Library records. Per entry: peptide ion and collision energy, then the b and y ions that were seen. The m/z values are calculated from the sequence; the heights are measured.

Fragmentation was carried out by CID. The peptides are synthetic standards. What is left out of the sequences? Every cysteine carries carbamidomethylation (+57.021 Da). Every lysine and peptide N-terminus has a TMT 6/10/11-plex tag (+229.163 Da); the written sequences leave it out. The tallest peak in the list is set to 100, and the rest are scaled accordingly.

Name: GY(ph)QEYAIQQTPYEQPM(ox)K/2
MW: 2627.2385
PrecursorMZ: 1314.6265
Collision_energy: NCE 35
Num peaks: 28
376.276 7 y1
523.311 2 y2
530.221 4 b2
619.818 1 y8++
620.364 39 y3
658.280 6 b3
747.877 1 y10++
748.422 15 y4
787.323 23 b4
877.465 8 y5
950.386 34 b5
1021.423 43 b6
1040.528 3 y6
1134.507 85 b7
1137.581 100 y7
1238.629 40 y8
1262.566 40 b8
1366.687 13 y9
1390.624 46 b9
1491.672 16 b10
1494.746 34 y10
1588.725 2 b11
1607.830 14 y11
1678.867 13 y12
1751.788 9 b12
1841.931 8 y13
1880.831 27 b13
1970.973 3 y14

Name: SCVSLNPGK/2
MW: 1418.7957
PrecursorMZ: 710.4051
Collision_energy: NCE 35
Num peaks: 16
317.202 6 b1
376.276 15 y1
433.297 6 y2
477.233 16 b2
530.350 100 y3
576.301 20 b3
644.393 36 y4
663.333 22 b4
757.477 12 y5
776.417 26 b5
844.509 30 y6
890.460 75 b6
943.577 10 y7
987.513 2 b7
1044.535 9 b8
1103.608 9 y8

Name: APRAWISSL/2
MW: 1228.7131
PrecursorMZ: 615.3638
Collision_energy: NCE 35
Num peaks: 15
219.134 12 y2
301.207 50 b1
306.166 6 y3
313.203 6 b4++
398.260 31 b2
406.242 44 b5++
462.784 31 b6++
506.301 44 b7++
549.817 75 b8++
554.361 12 b3
625.398 6 b4
811.478 12 b5
924.562 31 b6
929.520 100 y8
1011.594 19 b7